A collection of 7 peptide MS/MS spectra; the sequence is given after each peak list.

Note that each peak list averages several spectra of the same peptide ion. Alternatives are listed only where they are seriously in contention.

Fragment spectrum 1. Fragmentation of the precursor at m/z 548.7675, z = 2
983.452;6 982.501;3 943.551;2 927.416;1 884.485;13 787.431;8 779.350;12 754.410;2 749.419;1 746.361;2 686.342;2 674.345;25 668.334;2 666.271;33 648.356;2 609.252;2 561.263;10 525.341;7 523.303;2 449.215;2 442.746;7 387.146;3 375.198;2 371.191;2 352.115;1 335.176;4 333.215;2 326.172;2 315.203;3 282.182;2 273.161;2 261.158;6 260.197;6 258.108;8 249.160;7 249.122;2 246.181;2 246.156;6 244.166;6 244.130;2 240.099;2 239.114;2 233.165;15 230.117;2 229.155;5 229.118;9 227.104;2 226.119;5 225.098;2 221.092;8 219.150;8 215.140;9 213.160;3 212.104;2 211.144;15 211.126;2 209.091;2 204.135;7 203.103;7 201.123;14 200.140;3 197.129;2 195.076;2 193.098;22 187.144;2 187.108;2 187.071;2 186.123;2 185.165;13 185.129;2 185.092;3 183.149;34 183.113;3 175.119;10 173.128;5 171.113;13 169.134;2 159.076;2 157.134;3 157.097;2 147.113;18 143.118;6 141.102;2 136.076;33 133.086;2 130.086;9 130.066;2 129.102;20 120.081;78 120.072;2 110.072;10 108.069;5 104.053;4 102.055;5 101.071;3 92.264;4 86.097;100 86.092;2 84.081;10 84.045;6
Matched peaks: 147.113 = y1+ +K, 204.135 = y2+ +G, 335.176 = y3+ +M, 449.215 = y4+ +N, 609.252 = y6+ +CG, 666.271 = y7+ +G, 779.350 = y8+ +I, 983.452 = y10+ +GF, 171.113 = b2+ +IG, 129.102 = y1-H2O+, 130.086 = y1-NH3+, 186.123 = y2-H2O+, 187.108 = y2-NH3+, 143.118 = a2+, 375.198 = internal GFIG, 84.081 = K-NH3 immonium, 86.097 = L/I immonium, 104.053 = M immonium, 120.081 = F immonium
Match: IGFIGCGNMGK (confidence 0.99)
Calculated monoisotopic mass: 1095.5205 Da
Species: Escherichia coli

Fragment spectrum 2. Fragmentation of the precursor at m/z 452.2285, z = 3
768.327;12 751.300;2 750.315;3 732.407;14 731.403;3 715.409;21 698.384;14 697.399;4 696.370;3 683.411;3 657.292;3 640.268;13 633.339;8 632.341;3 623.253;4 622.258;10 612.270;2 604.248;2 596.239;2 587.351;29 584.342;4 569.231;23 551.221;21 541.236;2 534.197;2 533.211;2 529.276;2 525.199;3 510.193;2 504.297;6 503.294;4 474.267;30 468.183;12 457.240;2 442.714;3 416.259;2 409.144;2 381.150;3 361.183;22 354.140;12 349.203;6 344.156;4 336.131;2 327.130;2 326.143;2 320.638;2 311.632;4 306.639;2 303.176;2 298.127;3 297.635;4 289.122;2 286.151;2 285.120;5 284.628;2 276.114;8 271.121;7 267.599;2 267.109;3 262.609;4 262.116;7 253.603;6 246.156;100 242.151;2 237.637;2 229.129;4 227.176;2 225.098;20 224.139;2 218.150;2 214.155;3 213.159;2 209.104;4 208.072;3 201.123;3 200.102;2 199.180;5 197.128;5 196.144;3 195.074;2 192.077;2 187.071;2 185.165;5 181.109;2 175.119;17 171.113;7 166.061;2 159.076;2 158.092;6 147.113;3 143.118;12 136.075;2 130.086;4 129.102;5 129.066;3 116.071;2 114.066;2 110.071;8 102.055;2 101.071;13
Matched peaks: 175.119 = y1+ +R, 246.156 = y2+ +A, 361.183 = y3+ +D, 474.267 = y4+ +I, 237.637 = y4++, 587.351 = y5+ +I, 715.409 = y6+ +Q, 225.098 = b2+ +SH, 354.140 = b3+ +E, 468.183 = b4+ +N, 569.231 = b5+ +T, 285.120 = b5++, 640.268 = b6+ +A, 320.638 = b6++, 768.327 = b7+ +Q, 158.092 = y1-NH3+, 229.129 = y2-NH3+, 344.156 = y3-NH3+, 457.240 = y4-NH3+, 697.399 = y6-H2O+, 698.384 = y6-NH3+, 349.203 = y6-H2O++, 336.131 = b3-H2O+, 551.221 = b5-H2O+, 276.114 = b5-H2O++, 622.258 = b6-H2O+, 311.632 = b6-H2O++, 750.315 = b7-H2O+, 751.300 = b7-NH3+, 326.143 = a3+, 541.236 = a5+, 612.270 = a6+, 159.076 = internal DA-CO, 187.071 = internal DA, 199.180 = internal II-CO, 200.102 = internal AQ, 214.155 = internal QI-CO, 227.176 = internal II, 242.151 = internal QI, 267.109 = internal HE, 381.150 = internal HEN, 101.071 = Q immonium, 102.055 = E immonium, 110.071 = H immonium, 623.253 = b6-H2O+ 13C
Match: SHENTAQIIDAR (confidence 0.99)
Calculated monoisotopic mass: 1353.6637 Da
Species: Escherichia coli

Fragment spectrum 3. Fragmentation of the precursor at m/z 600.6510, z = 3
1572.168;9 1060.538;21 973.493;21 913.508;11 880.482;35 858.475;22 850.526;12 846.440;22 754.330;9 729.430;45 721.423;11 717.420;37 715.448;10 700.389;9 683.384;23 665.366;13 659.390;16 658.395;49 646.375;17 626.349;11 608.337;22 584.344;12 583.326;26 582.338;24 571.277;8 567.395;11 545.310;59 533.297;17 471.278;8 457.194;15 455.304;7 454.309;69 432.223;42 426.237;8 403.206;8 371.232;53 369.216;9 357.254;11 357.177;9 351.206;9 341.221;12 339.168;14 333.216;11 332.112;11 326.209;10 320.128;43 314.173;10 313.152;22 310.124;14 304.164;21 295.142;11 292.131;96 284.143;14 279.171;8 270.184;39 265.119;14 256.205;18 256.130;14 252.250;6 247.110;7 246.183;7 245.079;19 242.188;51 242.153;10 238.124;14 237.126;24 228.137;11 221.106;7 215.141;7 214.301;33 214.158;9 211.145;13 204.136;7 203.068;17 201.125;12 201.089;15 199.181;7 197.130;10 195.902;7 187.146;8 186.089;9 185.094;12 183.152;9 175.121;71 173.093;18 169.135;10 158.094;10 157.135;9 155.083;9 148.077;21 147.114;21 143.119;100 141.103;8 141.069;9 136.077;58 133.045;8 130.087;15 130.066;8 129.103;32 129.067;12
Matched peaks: 175.121 = y1+ +R, 304.164 = y2+ +E, 432.223 = y3+ +Q, 545.310 = y4+ +L, 658.395 = y5+ +L, 729.430 = y6+ +A, 858.475 = y7+ +E, 973.493 = y8+ +D, 1060.538 = y9+ +S, 158.094 = y1-NH3+, 659.390 = y5+ 13C
Match: [Carboxymethyl]-IVTPGTISDEALLQER (confidence 0.99)
Calculated monoisotopic mass: 1798.9313 Da
Species: Escherichia coli

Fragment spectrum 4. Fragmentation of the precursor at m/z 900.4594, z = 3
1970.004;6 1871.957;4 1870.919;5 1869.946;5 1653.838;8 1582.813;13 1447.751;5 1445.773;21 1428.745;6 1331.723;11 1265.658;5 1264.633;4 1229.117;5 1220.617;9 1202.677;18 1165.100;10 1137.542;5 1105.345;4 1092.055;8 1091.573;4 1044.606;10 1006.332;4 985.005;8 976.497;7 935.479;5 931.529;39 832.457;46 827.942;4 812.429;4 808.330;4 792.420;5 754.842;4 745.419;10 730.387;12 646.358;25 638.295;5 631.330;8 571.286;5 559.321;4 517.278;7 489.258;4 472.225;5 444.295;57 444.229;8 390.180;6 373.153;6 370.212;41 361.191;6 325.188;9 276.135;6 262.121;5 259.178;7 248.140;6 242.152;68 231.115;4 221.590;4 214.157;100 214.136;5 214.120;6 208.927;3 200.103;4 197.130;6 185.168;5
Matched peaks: 444.295 = y4+, 559.321 = y5+ +D, 646.358 = y6+ +S, 745.419 = y7+ +V, 832.457 = y8+ +S, 931.529 = y9+ +V, 1044.606 = y10+ +I, 1202.677 = y12+ +GT, 1331.723 = y13+ +E, 1445.773 = y14+ +N, 1582.813 = y15+ +H, 1653.838 = y16+ +A, 1869.946 = y18+ +SE, 935.479 = y18++, 985.005 = y19++ +V, 1091.573 = y21++ +NV, 1165.100 = y22++ +F, 1229.117 = y23++ +Q, 1264.633 = y24++ +A, 214.136 = y4-NH3++, 1428.745 = y14-NH3+, 976.497 = y19-NH3++, 1220.617 = y23-NH3++, 812.429 = b7-H2O+, 200.103 = internal AQ, 214.120 = internal NV, 248.140 = internal QF-CO, 262.121 = internal FN, 276.135 = internal QF, 361.191 = internal FNV, 390.180 = internal QFN, 1870.919 = y18+ 13C
Match: [Carboxymethyl]-IAQFNVVSEAHNEGTIVSVSDGVIR (confidence 0.99)
Calculated monoisotopic mass: 2698.3562 Da
Species: Escherichia coli

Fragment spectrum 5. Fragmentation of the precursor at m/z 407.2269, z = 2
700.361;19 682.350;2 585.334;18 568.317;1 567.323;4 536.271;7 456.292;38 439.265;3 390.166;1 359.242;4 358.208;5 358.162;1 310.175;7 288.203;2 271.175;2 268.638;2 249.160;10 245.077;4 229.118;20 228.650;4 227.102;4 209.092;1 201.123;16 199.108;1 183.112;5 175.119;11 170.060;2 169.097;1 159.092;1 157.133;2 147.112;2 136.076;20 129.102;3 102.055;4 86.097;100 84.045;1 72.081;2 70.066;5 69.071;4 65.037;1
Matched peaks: 175.119 = y1+ +R, 288.203 = y2+ +L, 359.242 = y3+ +A, 456.292 = y4+ +P, 228.650 = y4++, 585.334 = y5+ +E, 700.361 = y6+ +D, 229.118 = b2+ +ID, 358.162 = b3+ +E, 271.175 = y2-NH3+, 439.265 = y4-NH3+, 567.323 = y5-H2O+, 682.350 = y6-H2O+, 201.123 = a2+, 169.097 = internal PA, 199.108 = internal EP-CO, 209.092 = internal EP-H2O, 227.102 = internal EP, 245.077 = internal DE, 70.066 = P immonium, 84.045 = E-H2O immonium, 86.097 = L/I immonium, 102.055 = E immonium, 568.317 = y5-H2O+ 13C
Match: IDEPALR (confidence 0.99)
Calculated monoisotopic mass: 812.4392 Da
Species: Escherichia coli

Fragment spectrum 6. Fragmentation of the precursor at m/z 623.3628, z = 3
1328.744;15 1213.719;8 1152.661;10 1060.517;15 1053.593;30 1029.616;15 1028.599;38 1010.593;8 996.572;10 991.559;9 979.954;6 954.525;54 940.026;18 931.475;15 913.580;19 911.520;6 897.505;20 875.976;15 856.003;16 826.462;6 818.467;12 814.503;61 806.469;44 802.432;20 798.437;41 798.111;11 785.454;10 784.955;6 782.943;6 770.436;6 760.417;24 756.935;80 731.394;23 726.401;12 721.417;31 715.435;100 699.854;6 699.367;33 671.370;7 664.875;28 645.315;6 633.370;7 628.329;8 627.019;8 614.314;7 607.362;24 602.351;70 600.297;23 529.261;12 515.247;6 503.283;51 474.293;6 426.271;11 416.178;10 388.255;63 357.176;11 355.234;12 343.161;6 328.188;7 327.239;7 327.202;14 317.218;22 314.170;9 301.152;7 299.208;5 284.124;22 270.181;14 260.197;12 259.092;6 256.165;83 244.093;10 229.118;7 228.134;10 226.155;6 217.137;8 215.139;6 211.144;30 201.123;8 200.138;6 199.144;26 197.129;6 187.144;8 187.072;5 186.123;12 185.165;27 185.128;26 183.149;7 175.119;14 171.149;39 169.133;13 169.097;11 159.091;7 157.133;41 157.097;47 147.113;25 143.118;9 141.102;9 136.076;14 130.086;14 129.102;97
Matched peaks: 147.113 = y1+ +K, 260.197 = y2+ +L, 317.218 = y3+ +G, 388.255 = y4+ +A, 503.283 = y5+ +D, 602.351 = y6+ +V, 715.435 = y7+ +L, 814.503 = y8+ +V, 913.580 = y9+ +V, 1028.599 = y10+ +D, 157.097 = b2+ +GV, 256.165 = b3+ +V, 355.234 = b4+ +V, 426.271 = b5+ +A, 130.086 = y1-NH3+, 299.208 = y3-H2O+, 1010.593 = y10-H2O+, 129.102 = a2+, 327.239 = a4+, 157.133 = internal AI-CO, 171.149 = internal VV-CO, 185.128 = internal AI, 187.072 = internal DA, 199.144 = internal VV, 201.123 = internal ID-CO, 229.118 = internal ID, 244.093 = internal DAG, 270.181 = internal VVA, 314.170 = internal DVV, 328.188 = internal LVD, 343.161 = internal VDAG, 357.176 = internal DAGL, 1029.616 = y10+ 13C
Match: GVVVAIDK[Carboxymethyl]DVVLVDAGLK (confidence 0.99)
Calculated monoisotopic mass: 1867.0666 Da
Species: Escherichia coli

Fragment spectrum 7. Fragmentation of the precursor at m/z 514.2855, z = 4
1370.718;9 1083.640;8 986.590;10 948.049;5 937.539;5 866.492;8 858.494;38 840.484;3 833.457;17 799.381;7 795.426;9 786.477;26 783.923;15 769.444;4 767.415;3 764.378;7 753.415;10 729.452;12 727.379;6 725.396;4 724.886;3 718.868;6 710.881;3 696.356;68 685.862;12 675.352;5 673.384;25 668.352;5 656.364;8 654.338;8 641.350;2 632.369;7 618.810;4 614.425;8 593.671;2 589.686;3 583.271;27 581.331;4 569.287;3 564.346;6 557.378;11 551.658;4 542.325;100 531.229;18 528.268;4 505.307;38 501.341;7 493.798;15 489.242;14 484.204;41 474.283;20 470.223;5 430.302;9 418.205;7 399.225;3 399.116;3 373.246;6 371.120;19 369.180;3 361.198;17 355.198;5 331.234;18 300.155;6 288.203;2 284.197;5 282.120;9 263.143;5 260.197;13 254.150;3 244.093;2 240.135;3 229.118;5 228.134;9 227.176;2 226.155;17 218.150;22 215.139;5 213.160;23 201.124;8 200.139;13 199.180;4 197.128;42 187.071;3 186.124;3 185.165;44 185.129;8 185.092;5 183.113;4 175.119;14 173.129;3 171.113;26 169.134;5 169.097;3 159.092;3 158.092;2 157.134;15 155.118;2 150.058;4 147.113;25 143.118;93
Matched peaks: 147.113 = y1+ +K, 218.150 = y2+ +A, 331.234 = y3+ +L, 430.302 = y4+ +V, 501.341 = y5+ +A, 614.425 = y6+ +L, 729.452 = y7+ +D, 858.494 = y8+ +E, 986.590 = y9+ +K, 493.798 = y9++, 1083.640 = y10+ +P, 542.325 = y10++, 1370.718 = y13+ +GDD, 685.862 = y13++, 171.113 = b2+ +AV, 284.197 = b3+ +I, 200.139 = y2-H2O+, 201.124 = y2-NH3+, 840.484 = y8-H2O+, 654.338 = b12-H2O++, 143.118 = a2+, 300.155 = internal DLA, 355.198 = internal PKE, 399.225 = internal DLAV, 470.223 = internal DPKE
Match: AVIVIM[Carbamidomethyl]GDDPKEDLAVLAK (confidence 0.85) / [Carbamidomethyl]-AVIVIMGDDPKEDLAVLAK (confidence 0.05)
Calculated monoisotopic mass: 2053.1129 Da
Species: Escherichia coli

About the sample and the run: This one is from Escherichia coli. Peptides were fragmented with HCD.